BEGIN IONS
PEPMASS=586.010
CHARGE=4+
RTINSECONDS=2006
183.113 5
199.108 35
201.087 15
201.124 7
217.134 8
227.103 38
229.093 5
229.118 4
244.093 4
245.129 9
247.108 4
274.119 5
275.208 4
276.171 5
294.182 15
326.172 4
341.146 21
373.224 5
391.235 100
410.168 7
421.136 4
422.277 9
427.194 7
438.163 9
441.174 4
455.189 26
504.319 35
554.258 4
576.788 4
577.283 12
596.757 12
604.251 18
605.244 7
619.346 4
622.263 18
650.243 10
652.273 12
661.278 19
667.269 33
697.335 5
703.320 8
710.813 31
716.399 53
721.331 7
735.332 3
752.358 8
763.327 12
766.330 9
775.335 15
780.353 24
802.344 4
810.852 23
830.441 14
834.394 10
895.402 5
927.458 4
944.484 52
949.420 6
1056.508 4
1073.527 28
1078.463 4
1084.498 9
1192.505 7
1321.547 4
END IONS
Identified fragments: 274.119 b2-H2O, 275.208 y2, 422.277 y3, 596.757 y9++, 604.251 b5-H2O, 622.263 b5, 652.273 y10-H2O++, 661.278 y10++, 697.335 y5, 703.320 b6-H2O, 710.813 y11++, 721.331 b6, 766.330 y12-H2O++, 775.335 y12++, 802.344 y13-NH3++, 810.852 y13++, 834.394 y6, 949.420 y7, 1078.463 y8, 1192.505 y9, 1321.547 y10
Call: QYSWGVAEVENEDHC(+57.02)DFKK
Posterior probability: 99%
PTMs: carbamidomethylation on C15 | Formula: C102H145N27O35S | Monoisotopic mass: 2340.0117 Da | Protein match: Putative GTP binding protein (CTHT_0061230, G0SF92) | Neutral mass: 2340.011 Da

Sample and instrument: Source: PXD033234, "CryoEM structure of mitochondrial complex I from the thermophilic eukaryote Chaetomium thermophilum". Derived from Thermochaetoides thermophila. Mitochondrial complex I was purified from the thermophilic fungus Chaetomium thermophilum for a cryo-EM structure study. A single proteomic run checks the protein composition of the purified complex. Sample details: material: purified mitochondrial complex I. Digestion was done with trypsin. Fragmentation was carried out by HCD, with Orbitrap Fusion Lumos as the instrument.